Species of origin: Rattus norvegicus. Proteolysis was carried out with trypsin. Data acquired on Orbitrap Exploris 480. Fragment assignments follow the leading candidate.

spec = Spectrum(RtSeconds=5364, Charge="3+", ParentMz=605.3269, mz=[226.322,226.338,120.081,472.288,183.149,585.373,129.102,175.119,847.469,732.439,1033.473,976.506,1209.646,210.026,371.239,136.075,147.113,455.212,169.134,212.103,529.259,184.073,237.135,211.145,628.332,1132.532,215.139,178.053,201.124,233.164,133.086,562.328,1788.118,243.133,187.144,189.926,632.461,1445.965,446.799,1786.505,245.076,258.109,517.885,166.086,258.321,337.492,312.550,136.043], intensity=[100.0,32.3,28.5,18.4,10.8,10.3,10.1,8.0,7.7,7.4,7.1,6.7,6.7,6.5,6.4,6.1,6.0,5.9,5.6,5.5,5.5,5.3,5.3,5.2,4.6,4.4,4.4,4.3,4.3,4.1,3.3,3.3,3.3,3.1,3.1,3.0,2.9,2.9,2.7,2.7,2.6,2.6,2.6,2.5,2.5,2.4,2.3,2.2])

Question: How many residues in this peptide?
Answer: Peptide length = 16 residues.

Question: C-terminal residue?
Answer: Arginine, written R.

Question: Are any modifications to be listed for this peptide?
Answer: No, there is none to report.

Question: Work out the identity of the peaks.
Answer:
ion	m/z
y1	175.119
y3	371.239
y4	472.288
y5	585.373
y6	732.439
y7	847.469
y8	976.506
b5	529.259
b6	628.332
internal-PIED	455.212
immonium F	120.081

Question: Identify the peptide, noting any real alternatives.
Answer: ASQELVPIEDFITPVR
Estimated confidence: firm, 99%
Alternative assignments: none close

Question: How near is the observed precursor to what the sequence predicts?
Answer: Referenced to the computed m/z of 605.3280, the error is -1.8 ppm.

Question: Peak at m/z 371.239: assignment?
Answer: The peak at m/z 371.239 is the ion y3, which here means the last 3 residues (PVR), charge 1+.

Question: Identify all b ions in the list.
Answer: b5 and b6.